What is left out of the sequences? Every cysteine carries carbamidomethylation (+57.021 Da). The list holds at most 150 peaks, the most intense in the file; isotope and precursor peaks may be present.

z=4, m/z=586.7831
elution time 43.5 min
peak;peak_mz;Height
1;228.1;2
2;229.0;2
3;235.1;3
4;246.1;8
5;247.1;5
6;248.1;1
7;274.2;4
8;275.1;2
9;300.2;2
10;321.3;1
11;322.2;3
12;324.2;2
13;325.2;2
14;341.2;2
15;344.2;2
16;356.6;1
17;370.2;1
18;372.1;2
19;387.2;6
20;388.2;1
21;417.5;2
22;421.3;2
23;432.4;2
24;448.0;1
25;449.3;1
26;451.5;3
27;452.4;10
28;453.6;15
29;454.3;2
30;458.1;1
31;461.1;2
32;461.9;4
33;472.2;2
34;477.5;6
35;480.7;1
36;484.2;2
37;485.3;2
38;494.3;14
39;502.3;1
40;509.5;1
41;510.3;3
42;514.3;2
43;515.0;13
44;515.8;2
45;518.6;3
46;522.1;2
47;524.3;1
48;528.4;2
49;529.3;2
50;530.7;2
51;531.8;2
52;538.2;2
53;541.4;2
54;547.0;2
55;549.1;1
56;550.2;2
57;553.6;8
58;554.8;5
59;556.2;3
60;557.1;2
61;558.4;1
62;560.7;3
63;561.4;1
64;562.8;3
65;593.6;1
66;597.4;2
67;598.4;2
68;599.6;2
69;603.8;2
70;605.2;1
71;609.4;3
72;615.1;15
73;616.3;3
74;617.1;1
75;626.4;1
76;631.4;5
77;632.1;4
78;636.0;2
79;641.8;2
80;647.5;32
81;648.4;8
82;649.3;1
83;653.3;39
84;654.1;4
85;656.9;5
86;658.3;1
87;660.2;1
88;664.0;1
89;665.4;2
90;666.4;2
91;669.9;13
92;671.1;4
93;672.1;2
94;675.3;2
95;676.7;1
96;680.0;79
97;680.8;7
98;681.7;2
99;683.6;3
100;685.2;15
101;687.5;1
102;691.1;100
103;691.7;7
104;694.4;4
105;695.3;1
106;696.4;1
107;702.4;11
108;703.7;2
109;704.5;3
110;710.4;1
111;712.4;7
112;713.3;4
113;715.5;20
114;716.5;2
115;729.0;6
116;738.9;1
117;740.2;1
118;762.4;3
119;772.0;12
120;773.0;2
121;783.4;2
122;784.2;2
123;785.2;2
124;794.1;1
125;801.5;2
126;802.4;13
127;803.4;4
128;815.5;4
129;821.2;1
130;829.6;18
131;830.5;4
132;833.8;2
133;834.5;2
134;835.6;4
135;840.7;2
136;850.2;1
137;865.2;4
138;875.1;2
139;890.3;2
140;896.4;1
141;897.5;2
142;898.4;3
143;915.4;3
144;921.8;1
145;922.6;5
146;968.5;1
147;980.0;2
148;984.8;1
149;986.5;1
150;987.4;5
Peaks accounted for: 691.1 -> y18+++; 680.0 -> y11++; 653.3 -> y17+++; 647.5 -> y5; 715.5 -> y12++; 829.6 -> y14++; 685.2 -> y18-H2O+++; 453.6 -> b12+++ or y11+++; 802.4 -> b7; 515.0 -> y13+++; 772.0 -> y13++; 246.1 -> a2; 648.4 -> y5 13C; 387.2 -> b3; 987.4 -> y8; 274.2 -> b2; 803.4 -> b7 13C; 915.4 -> b8; 322.2 -> y2; 762.4 -> y6; 388.2 -> b3 13C
First choice: CLLNN(deam)ADLAPHHPKDPVEM(ox)R
Match probability: 65%
Alternatives: CLLN(deam)NADLAPHHPKDPVEM(ox)R (confidence 30%)
Localization is not certain.
Observed mass: 2343.103 Da

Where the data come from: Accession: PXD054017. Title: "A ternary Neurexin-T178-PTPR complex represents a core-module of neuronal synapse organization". Species listed for the study: Mus musculus and Rattus norvegicus. Recorded for this sample: material: brain membrane fraction; treatment: affinity purification with anti-PTPRS; method: Orbitrap Elite, CID top10. The peptides result from digestion with trypsin. Precursor fragmentation: CID. Low-resolution MS/MS; allow 0.5 m/z on fragment masses.